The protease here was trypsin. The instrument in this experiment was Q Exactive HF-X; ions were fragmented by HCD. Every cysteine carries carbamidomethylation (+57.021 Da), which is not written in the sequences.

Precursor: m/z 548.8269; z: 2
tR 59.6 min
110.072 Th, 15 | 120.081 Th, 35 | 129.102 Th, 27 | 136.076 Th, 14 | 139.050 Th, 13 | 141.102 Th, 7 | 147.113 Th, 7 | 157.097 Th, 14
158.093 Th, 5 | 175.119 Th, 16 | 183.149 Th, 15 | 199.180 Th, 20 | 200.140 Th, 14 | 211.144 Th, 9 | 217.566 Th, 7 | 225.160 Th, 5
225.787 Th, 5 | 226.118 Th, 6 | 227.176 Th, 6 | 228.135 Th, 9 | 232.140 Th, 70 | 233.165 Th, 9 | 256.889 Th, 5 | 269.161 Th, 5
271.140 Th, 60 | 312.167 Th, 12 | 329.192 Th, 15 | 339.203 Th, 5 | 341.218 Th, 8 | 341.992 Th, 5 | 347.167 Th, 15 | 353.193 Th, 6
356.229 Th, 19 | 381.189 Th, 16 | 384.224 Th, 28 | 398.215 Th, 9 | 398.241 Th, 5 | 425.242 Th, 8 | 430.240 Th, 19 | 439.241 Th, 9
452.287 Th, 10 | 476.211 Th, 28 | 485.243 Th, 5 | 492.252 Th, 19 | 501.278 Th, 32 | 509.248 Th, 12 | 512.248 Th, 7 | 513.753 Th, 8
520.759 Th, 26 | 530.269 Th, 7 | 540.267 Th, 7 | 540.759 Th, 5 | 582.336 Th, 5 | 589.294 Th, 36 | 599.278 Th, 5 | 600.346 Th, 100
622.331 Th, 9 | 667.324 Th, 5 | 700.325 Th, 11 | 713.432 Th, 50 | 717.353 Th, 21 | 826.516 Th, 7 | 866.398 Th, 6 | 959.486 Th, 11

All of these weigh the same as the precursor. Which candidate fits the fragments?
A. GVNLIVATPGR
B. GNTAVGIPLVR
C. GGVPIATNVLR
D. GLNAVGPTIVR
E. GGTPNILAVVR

Pick A, GVNLIVATPGR.

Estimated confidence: firm
Fragment annotation:
y1+ 175.119
y2+ 232.140
y3+ 329.192
y4+ 430.240
y5+ 501.278
y6+ 600.346
y7+ 713.432
y8+ 826.516
b2+ 157.097
b3+ 271.140
b4+ 384.224
y1-NH3+ 158.093
y3-NH3+ 312.167
y6-H2O+ 582.336
a2+ 129.102
a4+ 356.229
internal LI-CO 199.180
internal NL-CO 200.140
internal LI 227.176
internal NL 228.135
internal NLI 341.218